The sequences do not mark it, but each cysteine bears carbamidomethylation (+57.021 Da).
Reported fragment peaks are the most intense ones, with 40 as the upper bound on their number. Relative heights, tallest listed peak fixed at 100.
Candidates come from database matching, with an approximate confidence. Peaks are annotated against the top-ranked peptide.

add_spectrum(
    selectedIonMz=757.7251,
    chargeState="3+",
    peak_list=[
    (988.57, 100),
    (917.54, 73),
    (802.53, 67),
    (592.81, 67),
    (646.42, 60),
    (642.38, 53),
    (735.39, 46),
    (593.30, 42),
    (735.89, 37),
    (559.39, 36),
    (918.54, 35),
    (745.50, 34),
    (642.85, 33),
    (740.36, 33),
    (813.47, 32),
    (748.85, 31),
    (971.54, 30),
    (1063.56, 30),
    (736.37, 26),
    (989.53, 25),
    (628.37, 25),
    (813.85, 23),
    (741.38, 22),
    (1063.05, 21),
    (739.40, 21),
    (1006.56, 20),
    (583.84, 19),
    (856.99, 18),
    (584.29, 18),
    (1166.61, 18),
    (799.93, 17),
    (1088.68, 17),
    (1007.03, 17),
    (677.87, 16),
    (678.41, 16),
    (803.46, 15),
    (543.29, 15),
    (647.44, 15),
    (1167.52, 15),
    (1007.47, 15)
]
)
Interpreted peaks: y5 = 559.39; y6 +S = 646.42; y7 +V = 745.50; y8 +G = 802.53; y9 +D = 917.54; y10 +A = 988.57; b8 = 971.54; b9 2+ +N = 543.29; b10 2+ +V = 592.81; b11 2+ +V = 642.38; b12 2+ +A = 677.87; b13 2+ +D = 735.39; b15 2+ +GV = 813.47; b16 2+ +S = 856.99; b19 2+ +DLA = 1006.56; y6-H2O = 628.37; b10-H2O = 1166.61; b10-H2O 2+ = 583.84; y6 isotope = 647.44; y8 isotope = 803.46; y9 isotope = 918.54; y10 isotope = 989.53; b10-H2O isotope = 1167.52
Leading candidate: EGDDWRIVNVVADGVSDLALK
Posterior probability: 0.99
Molecular formula: C99H159N27O34
Mass error: -0.4 ppm
Matched intensity: 67%
Protein: Uncharacterized protein (BAE27_09410, A0A1E7YLZ7)
Residues: 171-191

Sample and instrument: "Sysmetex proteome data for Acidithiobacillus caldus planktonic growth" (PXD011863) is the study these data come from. The sample originates from Acidithiobacillus caldus. The sample: material: planktonic cells. Proteolysis was carried out with trypsin. Note that the instrument was LTQ Orbitrap Elite. Fragment m/z values are accurate only to about 0.5.